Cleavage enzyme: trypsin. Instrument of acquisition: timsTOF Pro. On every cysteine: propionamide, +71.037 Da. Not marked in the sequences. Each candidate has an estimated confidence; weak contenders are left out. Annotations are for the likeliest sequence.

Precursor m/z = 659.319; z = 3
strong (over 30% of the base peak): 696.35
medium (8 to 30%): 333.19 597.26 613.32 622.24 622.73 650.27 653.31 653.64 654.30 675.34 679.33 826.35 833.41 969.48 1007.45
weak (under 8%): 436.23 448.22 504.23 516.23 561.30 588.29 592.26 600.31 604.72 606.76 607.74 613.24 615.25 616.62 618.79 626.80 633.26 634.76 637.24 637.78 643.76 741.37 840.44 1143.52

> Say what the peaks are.
436.23: y3 +FNR, 696.35: y5 +PY, 833.41: y6 +H, 1007.45: y7 +C, 504.23: y7^2, 826.35: y12^2, 616.62: y14^3 +PV, 613.32: b5, 741.37: b6 +Q, 840.44: b7 +V, 969.48: b8 +E, 1143.52: b9 +C, 679.33: y5-NH3, 653.31: parent-H2O^3, 653.64: parent-NH3^3, 516.23: VCNQ internal

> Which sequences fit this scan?
KPVCNQVECHPYFNR, probability 99%